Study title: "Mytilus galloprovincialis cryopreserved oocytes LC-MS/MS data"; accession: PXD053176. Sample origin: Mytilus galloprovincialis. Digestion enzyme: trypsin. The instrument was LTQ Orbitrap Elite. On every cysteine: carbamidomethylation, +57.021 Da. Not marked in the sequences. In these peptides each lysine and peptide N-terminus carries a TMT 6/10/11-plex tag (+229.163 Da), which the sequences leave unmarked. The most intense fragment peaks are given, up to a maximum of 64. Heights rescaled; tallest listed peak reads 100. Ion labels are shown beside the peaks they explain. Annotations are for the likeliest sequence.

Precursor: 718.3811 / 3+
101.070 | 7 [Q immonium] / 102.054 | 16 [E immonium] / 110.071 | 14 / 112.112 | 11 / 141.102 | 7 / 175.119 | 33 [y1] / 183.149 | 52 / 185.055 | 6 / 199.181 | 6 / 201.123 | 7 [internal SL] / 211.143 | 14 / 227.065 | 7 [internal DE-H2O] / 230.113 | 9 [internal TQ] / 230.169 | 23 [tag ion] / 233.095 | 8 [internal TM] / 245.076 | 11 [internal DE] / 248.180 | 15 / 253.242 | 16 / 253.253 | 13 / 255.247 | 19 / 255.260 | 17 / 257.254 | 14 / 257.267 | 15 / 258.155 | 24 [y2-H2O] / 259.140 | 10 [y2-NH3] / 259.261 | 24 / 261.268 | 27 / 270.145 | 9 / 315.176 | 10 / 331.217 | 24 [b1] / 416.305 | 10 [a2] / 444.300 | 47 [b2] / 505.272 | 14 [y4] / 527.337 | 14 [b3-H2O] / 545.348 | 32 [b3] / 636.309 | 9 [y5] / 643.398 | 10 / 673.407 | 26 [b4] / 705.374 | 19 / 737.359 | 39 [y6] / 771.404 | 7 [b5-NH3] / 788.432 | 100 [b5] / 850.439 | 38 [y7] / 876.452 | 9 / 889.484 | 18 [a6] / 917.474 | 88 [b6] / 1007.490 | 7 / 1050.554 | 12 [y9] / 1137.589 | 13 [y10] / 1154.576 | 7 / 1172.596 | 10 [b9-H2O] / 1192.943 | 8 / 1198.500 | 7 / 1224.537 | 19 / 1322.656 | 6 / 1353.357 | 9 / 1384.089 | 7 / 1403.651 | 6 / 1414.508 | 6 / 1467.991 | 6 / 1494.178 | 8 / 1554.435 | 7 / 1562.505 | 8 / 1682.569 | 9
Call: TITQDEVSSLLTMTQTR
Posterior probability: 99%
Modified residues: only the fixed ones
Molecular formula: C87[13C]4H158N23[15N]O33S
Calculated mass: 2152.1248 Da
Bond coverage: 13 of 16
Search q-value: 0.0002
Protein's organism: Mytilus galloprovincialis
Residues whose order the peaks leave open: S9-L10, T14-T16